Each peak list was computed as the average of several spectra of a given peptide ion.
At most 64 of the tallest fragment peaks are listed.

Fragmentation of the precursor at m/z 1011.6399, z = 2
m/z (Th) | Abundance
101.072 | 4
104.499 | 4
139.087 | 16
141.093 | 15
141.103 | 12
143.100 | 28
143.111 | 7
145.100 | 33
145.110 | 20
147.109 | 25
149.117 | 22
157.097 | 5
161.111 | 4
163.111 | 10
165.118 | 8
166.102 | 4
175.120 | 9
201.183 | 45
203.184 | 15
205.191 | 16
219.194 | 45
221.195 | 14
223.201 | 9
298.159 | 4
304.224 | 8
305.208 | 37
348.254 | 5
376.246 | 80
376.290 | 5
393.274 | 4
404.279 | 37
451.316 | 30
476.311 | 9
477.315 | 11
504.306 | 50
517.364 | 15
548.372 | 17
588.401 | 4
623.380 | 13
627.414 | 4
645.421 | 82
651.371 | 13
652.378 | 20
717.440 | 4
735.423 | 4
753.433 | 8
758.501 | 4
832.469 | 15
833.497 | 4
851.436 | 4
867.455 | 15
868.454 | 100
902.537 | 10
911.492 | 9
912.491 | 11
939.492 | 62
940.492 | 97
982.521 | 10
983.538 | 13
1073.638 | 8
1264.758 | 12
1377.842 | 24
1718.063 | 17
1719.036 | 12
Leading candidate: (itraq8)-VIAEDK(itraq8)LPPK(itraq8)
Probability correct: 99%
Next best: none
Modified residues: an iTRAQ 8-plex tag on the N-terminus, an iTRAQ 8-plex tag on K6 and an iTRAQ 8-plex tag on K10; Formula: C72[13C]21H160N21[15N]3O24; Theoretical neutral mass: 2021.2653 Da; Intensity explained: 23%; Cleavages seen: 9 of 9; Protein: Multidrug resistance protein MdtF (mdtF, P37637); Residues: 419-428; Order taken from the database: none
What each peak is:
451.316 y1
548.372 y2
645.421 y3
758.501 y4
404.279 b1
517.364 b2
588.401 b3
717.440 b4
832.469 b5
1264.758 b6
1377.842 b7
627.414 y3-18
376.290 a1
305.208 tag ion

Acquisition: The material is from Escherichia coli. Dissociation method: HCD.